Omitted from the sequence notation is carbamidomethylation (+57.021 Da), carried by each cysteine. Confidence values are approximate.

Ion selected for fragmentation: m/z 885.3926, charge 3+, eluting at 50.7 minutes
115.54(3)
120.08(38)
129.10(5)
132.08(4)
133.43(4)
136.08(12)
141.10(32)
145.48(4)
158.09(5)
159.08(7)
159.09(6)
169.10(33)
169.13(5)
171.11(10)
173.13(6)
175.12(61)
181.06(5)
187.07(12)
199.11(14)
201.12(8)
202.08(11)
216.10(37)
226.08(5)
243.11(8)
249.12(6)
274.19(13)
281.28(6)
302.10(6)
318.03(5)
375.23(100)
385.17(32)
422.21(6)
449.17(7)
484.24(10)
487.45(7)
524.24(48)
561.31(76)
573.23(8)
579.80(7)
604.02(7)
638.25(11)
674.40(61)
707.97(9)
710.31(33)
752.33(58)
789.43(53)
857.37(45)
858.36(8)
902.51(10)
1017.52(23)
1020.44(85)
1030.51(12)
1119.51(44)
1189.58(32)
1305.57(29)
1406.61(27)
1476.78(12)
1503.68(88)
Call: SNNQEVSAFGEDGEGDDLDLWTVR isolated at M+1
Estimated confidence: probable
Not ruled out: none
Modifications: none; Chemical formula: C111H165N31O45; Calculated mass: 2652.1576 Da; Share of listed intensity explained: 39%; Measured neutral mass: 2653.156 Da (M+1 peak); Order not shown by the fragments: S1-N2, N3-E5, V6-E14, G15-D16
Matched peaks: imm(F) 120.08, y1-NH3 158.09, imm(W) 159.09, y1 175.12, b2 202.08, y2 274.19, int GED 302.10, y3 375.23, int FGED 449.17, y4 561.31, b5 573.23, y5 674.40, y6 789.43, y7 902.51, y8 1017.52, y10 1189.58

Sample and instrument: The specimen is from Homo sapiens. Ions fragmented via HCD.